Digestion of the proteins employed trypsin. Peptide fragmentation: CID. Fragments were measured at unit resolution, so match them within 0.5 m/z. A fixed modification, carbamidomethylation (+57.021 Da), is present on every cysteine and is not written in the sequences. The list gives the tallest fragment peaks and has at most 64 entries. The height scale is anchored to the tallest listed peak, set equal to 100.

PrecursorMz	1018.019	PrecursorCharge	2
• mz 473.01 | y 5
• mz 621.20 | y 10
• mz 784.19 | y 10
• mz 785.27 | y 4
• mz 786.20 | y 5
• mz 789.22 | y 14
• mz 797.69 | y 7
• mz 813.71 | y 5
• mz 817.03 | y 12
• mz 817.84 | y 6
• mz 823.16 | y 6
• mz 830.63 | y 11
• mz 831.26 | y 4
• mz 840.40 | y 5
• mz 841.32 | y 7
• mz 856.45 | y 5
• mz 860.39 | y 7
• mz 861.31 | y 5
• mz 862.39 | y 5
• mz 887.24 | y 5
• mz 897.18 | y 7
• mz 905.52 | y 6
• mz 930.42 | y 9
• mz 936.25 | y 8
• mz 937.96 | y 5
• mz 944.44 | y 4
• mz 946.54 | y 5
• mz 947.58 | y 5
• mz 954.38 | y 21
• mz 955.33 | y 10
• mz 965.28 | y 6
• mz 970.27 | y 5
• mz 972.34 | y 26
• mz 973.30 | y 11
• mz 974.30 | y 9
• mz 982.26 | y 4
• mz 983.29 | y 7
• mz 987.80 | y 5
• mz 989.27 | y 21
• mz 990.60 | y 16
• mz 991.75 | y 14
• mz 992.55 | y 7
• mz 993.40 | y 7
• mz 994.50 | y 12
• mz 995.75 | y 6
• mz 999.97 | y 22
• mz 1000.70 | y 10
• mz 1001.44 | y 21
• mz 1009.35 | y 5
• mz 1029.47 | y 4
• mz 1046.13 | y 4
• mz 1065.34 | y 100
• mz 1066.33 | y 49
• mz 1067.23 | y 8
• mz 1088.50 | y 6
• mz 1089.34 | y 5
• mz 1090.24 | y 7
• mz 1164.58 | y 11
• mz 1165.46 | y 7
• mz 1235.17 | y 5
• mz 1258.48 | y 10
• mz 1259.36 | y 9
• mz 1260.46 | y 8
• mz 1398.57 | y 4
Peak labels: 473.01 (y4) | 789.22 (y7 +GCV) | 860.39 (y8 +A) | 989.27 (y9 +E) | 1088.50 (y10 +V) | 1258.48 (y12 +GL) | 972.34 (y9-NH3) | 930.42 (b9-NH3) | 1029.47 (b10-NH3) | 861.31 (y8 isotope) | 973.30 (y9-NH3 isotope) | 1089.34 (y10 isotope) | 1259.36 (y12 isotope)
Ranked matches: {"AYVTENVGLVEAGCVNLAR": "strong"}
Modified residues: only the fixed ones | Calculated monoisotopic mass: 2034.0204 Da | Intensity explained: 20% | Bonds covered: 6 of 18 | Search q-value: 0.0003 | Measured neutral mass: 2034.023 Da | Residues whose order the peaks leave open: A1-V7, G8-L9, G13-V15, N16-R19